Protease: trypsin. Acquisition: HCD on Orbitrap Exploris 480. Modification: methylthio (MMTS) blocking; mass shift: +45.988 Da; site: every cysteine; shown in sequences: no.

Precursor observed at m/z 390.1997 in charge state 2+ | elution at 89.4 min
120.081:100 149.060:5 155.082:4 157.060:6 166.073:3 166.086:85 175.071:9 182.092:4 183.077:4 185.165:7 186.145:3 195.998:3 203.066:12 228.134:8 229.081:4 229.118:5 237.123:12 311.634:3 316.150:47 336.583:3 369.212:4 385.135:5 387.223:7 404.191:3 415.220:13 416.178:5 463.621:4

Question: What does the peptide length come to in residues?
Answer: It contains 7 residues.

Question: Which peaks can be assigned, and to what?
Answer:
166.086 → y(1) +F
237.123 → y(2) +A
203.066 → b(2) +SD
316.150 → b(3) +L
415.220 → b(4) +V
175.071 → a(2)
387.223 → a(4)
228.134 → internal VQ
229.118 → internal DL
120.081 → F immonium

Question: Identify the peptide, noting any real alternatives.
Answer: SDLVQAF, 95%

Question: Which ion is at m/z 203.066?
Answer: You are looking at b(2) at m/z 203.066, which corresponds to the first 2 residues (SD), charge 1+.